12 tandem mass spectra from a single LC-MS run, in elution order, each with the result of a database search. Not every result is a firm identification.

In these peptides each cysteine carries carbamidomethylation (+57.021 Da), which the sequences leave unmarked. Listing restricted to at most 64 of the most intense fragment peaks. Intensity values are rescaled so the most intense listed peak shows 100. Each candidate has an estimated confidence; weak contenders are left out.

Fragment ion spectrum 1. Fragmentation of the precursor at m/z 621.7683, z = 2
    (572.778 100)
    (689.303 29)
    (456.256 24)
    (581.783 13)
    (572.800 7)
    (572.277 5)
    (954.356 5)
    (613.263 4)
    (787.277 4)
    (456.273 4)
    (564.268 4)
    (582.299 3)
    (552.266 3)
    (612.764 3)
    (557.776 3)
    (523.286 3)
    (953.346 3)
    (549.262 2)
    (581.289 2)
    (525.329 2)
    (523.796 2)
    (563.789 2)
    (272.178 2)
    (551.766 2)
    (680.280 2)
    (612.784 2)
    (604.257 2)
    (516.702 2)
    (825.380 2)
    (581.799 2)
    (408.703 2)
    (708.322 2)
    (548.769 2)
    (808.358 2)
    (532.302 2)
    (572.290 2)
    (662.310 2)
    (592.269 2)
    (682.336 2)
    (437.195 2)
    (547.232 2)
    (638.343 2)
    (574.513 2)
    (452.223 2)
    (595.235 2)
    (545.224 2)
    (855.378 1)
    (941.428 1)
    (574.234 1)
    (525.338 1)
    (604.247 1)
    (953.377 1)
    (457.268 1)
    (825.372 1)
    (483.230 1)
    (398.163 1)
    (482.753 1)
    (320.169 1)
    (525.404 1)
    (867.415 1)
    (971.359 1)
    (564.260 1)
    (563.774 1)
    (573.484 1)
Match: YRNEGS(+79.97)PSPR (confidence 90%)
Fragment ions: 320.169 is b2+ | 437.195 is b8-H3PO4++ | 456.256 is y4+ | 572.778 is parent-H3PO4++ | 582.299 is y6-H3PO4+ | 612.764 is parent-H2O++ | 613.263 is parent-NH3++ | 680.280 is y6+ | 689.303 is b6-H3PO4+ | 787.277 is b6+ | 825.380 is y8-H3PO4+ | 953.346 is b8-H2O+ | 971.359 is b8+

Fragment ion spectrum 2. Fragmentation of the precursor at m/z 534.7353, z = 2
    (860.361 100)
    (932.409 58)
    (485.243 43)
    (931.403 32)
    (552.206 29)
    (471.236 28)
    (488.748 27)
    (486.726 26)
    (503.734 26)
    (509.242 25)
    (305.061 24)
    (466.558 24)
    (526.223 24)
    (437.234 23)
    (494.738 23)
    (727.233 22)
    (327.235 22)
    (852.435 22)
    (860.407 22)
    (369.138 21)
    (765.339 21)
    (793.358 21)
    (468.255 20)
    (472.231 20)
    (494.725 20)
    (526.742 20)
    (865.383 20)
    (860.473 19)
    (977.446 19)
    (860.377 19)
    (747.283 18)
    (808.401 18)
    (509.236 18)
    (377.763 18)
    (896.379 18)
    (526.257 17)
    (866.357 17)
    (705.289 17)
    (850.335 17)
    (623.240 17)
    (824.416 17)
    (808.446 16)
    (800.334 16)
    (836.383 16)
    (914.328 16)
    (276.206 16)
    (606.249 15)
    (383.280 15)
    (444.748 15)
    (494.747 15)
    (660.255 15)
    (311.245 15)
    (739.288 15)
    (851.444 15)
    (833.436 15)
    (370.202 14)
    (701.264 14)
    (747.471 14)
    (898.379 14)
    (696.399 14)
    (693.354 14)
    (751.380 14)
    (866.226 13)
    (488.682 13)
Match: HALSY(+79.97)NQR (confidence 90%)
Fragment ions: 526.223 is parent-NH3++ | 660.255 is y4+ | 747.283 is y5+ | 860.361 is y6+ | 931.403 is y7+

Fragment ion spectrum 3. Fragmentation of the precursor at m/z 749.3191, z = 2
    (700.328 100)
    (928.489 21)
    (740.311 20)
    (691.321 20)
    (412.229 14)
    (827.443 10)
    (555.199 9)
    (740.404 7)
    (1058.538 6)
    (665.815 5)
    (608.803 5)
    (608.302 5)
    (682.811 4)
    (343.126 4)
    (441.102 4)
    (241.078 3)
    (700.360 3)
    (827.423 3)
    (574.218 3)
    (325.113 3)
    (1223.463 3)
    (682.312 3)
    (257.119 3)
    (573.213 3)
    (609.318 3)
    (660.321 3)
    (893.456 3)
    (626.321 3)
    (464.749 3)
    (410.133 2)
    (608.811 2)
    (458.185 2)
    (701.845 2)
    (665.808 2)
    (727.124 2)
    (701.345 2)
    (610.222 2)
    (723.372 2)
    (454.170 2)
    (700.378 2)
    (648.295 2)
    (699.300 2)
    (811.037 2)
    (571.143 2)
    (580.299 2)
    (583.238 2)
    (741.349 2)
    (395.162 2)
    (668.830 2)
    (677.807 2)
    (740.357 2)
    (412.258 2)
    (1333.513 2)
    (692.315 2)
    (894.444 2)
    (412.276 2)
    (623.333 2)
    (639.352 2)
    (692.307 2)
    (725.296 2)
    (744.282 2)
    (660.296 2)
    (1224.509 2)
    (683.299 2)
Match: S(+79.97)DGTETSTNLHQK (confidence 99%)
Fragment ions: 343.126 is b4-H3PO4+ | 412.229 is y3+ | 441.102 is b4+ | 464.749 is y8++ | 573.213 is b6-H3PO4+ | 608.302 is y11++ | 608.803 is y11++ isotope | 639.352 is y5+ | 665.815 is y12++ | 700.328 is parent-H3PO4++ | 723.372 is y6-NH3+ | 740.311 is parent-H2O++ | 740.404 is y6+ | 827.443 is y7+ | 928.489 is y8+ | 1223.463 is b11+ | 1333.513 is b12-H2O+

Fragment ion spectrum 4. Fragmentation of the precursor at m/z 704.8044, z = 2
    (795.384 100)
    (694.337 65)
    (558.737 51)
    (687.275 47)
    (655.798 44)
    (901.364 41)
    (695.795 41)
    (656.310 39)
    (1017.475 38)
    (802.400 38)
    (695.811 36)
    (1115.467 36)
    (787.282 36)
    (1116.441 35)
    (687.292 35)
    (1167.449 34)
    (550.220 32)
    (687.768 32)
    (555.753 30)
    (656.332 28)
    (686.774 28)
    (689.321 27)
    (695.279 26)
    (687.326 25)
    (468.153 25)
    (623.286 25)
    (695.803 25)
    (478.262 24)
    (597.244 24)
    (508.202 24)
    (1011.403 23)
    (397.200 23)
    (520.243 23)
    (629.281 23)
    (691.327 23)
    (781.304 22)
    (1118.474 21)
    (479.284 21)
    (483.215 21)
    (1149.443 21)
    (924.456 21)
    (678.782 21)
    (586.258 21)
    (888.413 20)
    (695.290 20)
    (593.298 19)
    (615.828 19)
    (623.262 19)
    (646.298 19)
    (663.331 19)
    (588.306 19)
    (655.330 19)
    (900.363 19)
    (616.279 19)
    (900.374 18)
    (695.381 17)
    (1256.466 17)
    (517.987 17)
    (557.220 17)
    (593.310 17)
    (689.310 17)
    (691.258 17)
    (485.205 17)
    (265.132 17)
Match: QLY(+79.97)ETTDTTTR (confidence 99%)
Fragment ions: 468.153 is b3-NH3+ | 478.262 is y4+ | 694.337 is y6+ | 695.795 is parent-H2O++ | 795.384 is y7+ | 1149.443 is y9-H2O+ | 1167.449 is y9+

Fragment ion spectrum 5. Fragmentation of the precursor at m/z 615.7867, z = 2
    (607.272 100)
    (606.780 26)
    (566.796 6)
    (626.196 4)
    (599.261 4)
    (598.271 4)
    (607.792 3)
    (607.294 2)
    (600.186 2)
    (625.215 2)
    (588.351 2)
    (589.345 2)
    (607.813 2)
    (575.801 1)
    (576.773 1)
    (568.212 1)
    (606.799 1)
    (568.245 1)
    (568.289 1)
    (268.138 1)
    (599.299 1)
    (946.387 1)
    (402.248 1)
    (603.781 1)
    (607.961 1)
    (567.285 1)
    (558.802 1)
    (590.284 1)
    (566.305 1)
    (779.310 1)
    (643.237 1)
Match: QRY(+79.97)DSVINR (confidence 90%)
Fragment ions: 268.138 is b2-NH3+ | 402.248 is y3+ | 566.796 is parent-H3PO4++ | 588.351 is y5+ | 606.780 is parent-H2O++ | 607.272 is parent-NH3++ | 625.215 is b4-H2O+ | 626.196 is b4-NH3+ | 946.387 is y7+

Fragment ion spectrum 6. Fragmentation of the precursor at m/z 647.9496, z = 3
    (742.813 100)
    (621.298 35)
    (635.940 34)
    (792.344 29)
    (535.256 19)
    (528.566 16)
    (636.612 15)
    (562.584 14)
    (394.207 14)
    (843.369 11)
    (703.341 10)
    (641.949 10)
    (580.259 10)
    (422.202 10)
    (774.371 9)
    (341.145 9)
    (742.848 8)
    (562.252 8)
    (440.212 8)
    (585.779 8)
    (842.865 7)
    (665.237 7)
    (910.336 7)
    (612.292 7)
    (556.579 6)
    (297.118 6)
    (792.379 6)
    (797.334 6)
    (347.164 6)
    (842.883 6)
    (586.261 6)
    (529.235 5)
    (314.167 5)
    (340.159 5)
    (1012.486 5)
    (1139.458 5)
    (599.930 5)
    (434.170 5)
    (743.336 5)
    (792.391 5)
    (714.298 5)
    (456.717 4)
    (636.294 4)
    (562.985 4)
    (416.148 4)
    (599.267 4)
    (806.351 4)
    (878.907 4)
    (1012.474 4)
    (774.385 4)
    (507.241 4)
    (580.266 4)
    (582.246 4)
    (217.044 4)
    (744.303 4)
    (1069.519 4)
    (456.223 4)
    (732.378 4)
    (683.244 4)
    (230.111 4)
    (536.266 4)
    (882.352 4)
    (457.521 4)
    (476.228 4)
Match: EGATVY(+79.97)ATGTHAQVEDGR (confidence 99%)
Fragment ions: 230.111 is a3+ | 341.145 is b4-H2O+ | 347.164 is y3+ | 440.212 is b5-H2O+ | 456.223 is y8++ | 535.256 is y10++ | 562.252 is y15+++ | 562.584 is y15+++ isotope | 585.779 is y11++ | 612.292 is y12-H2O++ | 621.298 is y12++ | 641.949 is parent-H2O+++ | 683.244 is b6-H2O+ | 703.341 is y6+ | 742.813 is y13++ | 774.371 is y7+ | 792.344 is y14++ | 842.865 is y15++ | 843.369 is y15++ isotope | 1012.486 is y9+ | 1069.519 is y10+

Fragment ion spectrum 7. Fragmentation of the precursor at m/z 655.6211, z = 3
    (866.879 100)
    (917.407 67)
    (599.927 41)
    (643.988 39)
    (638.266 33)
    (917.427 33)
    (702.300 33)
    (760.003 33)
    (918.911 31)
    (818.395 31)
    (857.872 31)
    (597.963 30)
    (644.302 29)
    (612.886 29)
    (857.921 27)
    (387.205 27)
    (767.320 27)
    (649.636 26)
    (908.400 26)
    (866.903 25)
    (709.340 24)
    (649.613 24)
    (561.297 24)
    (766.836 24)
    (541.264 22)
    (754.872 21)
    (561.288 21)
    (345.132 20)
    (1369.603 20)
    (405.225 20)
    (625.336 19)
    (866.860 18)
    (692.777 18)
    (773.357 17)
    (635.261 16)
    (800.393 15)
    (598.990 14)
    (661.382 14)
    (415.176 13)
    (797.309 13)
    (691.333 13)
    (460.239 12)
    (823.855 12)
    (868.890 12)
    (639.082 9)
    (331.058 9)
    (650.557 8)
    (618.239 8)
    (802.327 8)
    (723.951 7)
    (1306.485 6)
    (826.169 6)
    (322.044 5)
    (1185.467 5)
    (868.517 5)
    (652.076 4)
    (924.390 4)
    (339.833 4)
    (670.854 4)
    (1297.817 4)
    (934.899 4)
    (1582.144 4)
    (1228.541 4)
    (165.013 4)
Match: MTSLETKTSDT(+79.97)ETEPSK (confidence 50%) / MTSLETKTS(+79.97)DTETEPSK (confidence 30%) / MTSLETKT(+79.97)SDTETEPSK (confidence 10%) / MTSLET(+79.97)KTSDTETEPSK (confidence 5%)
Positional isomers that this scan does not fully resolve.
Fragment ions, assuming the first: 460.239 is y4+ | 561.288 is y5+ | 638.266 is b11++ | 649.613 is parent-H2O+++ | 702.300 is y12++ | 773.357 is y7-H3PO4+ | 857.872 is y15-H2O++ | 866.879 is y15++ | 908.400 is y16-H2O++ | 917.407 is y16++

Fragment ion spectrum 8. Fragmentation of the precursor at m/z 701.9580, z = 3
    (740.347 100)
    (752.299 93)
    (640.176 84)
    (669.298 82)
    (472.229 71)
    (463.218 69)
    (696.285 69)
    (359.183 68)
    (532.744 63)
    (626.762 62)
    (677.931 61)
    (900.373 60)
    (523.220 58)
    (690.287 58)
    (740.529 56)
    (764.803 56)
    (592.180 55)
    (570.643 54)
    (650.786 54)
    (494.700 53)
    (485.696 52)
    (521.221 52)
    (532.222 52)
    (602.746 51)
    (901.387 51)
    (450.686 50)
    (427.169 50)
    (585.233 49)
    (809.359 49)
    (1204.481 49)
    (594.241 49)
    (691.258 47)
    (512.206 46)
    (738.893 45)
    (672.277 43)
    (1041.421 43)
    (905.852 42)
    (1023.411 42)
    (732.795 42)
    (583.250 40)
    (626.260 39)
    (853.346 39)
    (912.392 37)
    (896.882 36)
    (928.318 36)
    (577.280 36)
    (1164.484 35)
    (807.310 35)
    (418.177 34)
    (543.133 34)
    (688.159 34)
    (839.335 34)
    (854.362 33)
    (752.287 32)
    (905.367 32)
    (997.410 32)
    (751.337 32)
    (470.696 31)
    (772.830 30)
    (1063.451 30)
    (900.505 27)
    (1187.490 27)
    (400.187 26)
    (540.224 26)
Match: TTRT(+79.97)PDTSTYCYETAEK (confidence 60%) / TT(+79.97)RTPDTSTYCYETAEK (confidence 25%) / T(+79.97)TRTPDTSTYCYETAEK (confidence 15%)
Positional isomers that this scan does not fully resolve.
Fragment ions, assuming the first: 418.177 is b7-H2O++ | 427.169 is b7++ | 450.686 is y7++ | 470.696 is b8++ | 472.229 is b9-H3PO4++ | 512.206 is b9-H2O++ | 521.221 is b9++ | 523.220 is y8-H2O++ | 532.222 is y8++ | 540.224 is b4+ | 577.280 is y5+ | 594.241 is b10-NH3++ | 602.746 is b10++ | 626.260 is y10++ | 669.298 is parent-H3PO4+++ | 696.285 is parent-NH3+++ | 740.347 is y6+ | 752.299 is b6+ | 853.346 is b7+ | 900.373 is y7+ | 905.852 is b15-H2O++ | 1023.411 is b9-H2O+ | 1041.421 is b9+ | 1063.451 is y8+ | 1164.484 is y9+ | 1204.481 is b10+

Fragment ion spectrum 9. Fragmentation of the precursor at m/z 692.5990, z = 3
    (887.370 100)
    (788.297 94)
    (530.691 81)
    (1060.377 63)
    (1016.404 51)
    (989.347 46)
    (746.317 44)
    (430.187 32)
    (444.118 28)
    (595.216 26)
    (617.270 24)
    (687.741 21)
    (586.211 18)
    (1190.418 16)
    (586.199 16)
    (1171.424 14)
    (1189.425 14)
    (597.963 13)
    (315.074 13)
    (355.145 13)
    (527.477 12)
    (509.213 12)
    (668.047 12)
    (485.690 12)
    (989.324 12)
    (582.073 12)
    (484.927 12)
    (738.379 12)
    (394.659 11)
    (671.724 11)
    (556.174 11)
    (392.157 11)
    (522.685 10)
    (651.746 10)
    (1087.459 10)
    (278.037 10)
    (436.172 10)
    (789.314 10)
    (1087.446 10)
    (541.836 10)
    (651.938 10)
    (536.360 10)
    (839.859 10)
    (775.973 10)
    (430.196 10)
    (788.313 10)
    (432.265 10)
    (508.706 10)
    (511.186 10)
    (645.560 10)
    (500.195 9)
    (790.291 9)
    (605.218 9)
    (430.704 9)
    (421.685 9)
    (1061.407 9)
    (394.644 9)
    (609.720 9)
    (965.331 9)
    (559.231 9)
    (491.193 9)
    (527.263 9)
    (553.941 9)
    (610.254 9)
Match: NYHSGNDVEAY(+79.97)EY(+79.97)LNK (confidence 99%)
Fragment ions: 315.074 is int. AY(+79.97) | 394.644 is b7++ | 444.118 is int. EAY(+79.97) | 500.195 is b9-NH3++ | 508.706 is b9++ | 530.691 is y7++ | 559.231 is b5+ | 586.211 is y8-H2O++ | 595.216 is y8++ | 617.270 is y4+ | 746.317 is y5+ | 788.297 is b7+ | 887.370 is b8+ | 965.331 is b15++ | 989.347 is y6+ | 1016.404 is b9+ | 1060.377 is y7+ | 1087.446 is b10+ | 1171.424 is y8-H2O+ | 1189.425 is y8+ | 1190.418 is y8+ isotope

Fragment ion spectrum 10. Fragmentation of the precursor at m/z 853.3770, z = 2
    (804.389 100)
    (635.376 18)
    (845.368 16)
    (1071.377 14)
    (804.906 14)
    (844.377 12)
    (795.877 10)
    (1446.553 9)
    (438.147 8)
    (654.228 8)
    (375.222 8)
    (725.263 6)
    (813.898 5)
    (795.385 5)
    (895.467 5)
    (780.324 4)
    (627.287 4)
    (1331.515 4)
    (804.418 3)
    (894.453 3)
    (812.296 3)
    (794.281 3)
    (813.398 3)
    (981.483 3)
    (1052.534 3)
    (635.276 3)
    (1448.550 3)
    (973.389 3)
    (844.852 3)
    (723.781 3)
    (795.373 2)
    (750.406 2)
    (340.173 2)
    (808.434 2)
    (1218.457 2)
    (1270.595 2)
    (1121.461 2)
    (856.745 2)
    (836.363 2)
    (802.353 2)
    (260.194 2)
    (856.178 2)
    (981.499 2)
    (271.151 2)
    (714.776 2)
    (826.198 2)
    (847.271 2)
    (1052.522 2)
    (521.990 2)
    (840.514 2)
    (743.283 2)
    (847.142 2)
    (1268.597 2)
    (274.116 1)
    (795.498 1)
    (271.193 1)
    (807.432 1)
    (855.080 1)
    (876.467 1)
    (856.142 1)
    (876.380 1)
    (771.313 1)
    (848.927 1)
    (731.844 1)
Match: RNS(+79.97)SEASSGDFLDLK (confidence 98%)
Fragment ions: 260.194 is y2+ | 271.151 is b2+ | 340.173 is b3-H3PO4+ | 375.222 is y3+ | 438.147 is b3+ | 627.287 is b6-H3PO4+ | 635.376 is y5+ | 654.228 is b5+ | 714.776 is b13-H2O++ | 723.781 is b13++ | 725.263 is b6+ | 750.406 is y6+ | 771.313 is b14-H2O++ | 780.324 is b14++ | 794.281 is b7-H2O+ | 804.389 is parent-H3PO4++ | 807.432 is y7+ | 812.296 is b7+ | 844.377 is parent-H2O++ | 844.852 is parent-NH3++ | 894.453 is y8+ | 973.389 is b10-H3PO4+ | 981.483 is y9+ | 1052.522 is y10+ | 1071.377 is b10+ | 1218.457 is b11+ | 1268.597 is y12+ | 1331.515 is b12+ | 1446.553 is b13+

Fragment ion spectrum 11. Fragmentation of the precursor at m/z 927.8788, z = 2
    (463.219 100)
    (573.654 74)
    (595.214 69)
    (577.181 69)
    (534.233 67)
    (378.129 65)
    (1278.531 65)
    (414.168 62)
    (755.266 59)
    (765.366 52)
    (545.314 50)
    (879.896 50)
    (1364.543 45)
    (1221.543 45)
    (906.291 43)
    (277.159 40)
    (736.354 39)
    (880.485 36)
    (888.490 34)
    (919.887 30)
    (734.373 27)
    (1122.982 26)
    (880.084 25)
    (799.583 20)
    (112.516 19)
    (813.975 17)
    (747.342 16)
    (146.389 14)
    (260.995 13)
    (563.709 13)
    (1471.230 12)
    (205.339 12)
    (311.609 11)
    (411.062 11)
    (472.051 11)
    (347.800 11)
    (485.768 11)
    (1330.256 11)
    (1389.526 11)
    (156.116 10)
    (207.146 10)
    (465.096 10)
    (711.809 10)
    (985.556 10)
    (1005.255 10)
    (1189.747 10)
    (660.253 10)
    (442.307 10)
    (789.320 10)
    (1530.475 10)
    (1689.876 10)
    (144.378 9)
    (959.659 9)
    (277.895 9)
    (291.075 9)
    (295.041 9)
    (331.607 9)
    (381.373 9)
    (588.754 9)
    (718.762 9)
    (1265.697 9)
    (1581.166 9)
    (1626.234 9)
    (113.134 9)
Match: FDDLSGEY(+79.97)NPEVFDK (confidence 60%)
Fragment ions: 378.129 is b3+ | 734.373 is y6+ | 1364.543 is y11+

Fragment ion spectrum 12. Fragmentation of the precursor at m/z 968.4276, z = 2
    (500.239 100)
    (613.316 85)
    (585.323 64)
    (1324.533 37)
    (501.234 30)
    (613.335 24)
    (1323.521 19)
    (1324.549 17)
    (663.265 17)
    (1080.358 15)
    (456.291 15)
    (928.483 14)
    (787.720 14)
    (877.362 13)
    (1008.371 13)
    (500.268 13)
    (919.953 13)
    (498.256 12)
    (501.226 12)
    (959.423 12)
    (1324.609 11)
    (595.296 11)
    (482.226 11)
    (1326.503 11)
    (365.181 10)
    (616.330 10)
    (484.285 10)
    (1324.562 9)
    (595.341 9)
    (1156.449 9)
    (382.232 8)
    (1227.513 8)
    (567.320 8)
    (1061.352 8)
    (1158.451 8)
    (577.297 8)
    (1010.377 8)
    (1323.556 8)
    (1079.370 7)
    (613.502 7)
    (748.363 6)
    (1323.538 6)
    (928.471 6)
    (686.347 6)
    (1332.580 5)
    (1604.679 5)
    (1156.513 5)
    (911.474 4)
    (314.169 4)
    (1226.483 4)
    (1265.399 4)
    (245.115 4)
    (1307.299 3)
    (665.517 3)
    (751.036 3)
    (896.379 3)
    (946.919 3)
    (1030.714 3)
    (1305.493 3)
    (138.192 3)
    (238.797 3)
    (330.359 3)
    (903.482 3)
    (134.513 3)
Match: AIEEGIPAFTCEEY(+79.97)VK (confidence 90%)
Fragment ions: 314.169 is b3+ | 482.226 is b5-H2O+ | 500.239 is b5+ | 585.323 is a6+ | 613.316 is b6+ | 928.483 is b9+ | 959.423 is parent-H2O++ | 1008.371 is y7+ | 1226.483 is y9+ | 1323.538 is y10+ | 1604.679 is y13-H2O+

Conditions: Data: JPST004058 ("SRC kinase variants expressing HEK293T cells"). The sample was taken from Homo sapiens. Proteins were subjected to digestion with trypsin.